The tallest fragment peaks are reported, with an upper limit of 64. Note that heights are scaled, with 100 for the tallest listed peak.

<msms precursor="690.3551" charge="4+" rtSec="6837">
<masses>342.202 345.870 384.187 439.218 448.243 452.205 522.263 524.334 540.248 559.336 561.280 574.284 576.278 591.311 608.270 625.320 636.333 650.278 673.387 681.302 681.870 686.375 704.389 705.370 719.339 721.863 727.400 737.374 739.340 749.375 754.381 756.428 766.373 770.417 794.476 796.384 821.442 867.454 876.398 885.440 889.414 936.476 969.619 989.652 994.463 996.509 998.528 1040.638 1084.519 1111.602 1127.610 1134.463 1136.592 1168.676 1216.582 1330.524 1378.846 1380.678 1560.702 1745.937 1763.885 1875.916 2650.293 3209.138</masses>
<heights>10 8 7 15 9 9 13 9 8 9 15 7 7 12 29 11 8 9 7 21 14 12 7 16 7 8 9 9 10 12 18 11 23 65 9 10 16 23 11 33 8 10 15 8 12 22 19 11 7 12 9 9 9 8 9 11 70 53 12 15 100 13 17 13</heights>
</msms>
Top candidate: YKLDFSLQPETGPGNLIDPIHEFK
Certainty: 90%
Modified residues: none | Theoretical neutral mass: 2757.4014 Da | Error: -3.7 ppm | Explained intensity: 27% | Bonds covered: 7 of 23 | Source protein: Sterile alpha motif domain-containing protein 9 (SAMD9, Q5K651) | Location: 175-198 | Neutral mass: 2757.391 Da
Matched peaks:
int(LID): 342.20
b6: 754.38
y6: 770.42
b7: 867.45
y7: 885.44
y8: 998.53
y9: 1111.60
y16: 1763.89

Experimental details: Sample: Homo sapiens. Biopsies lysed in HEN buffer with NBF-Cl; persulfidated proteins enriched (dimedone-based switch) or total proteome after methanol/chloroform precipitation; trypsin digestion, HLB desalting; nanoLC C18 gradient, timsTOF Pro 2 PASEF DDA; PEAKS Online. The proteins had been digested by trypsin. Tandem mass spectra were obtained on timsTOF Pro 2.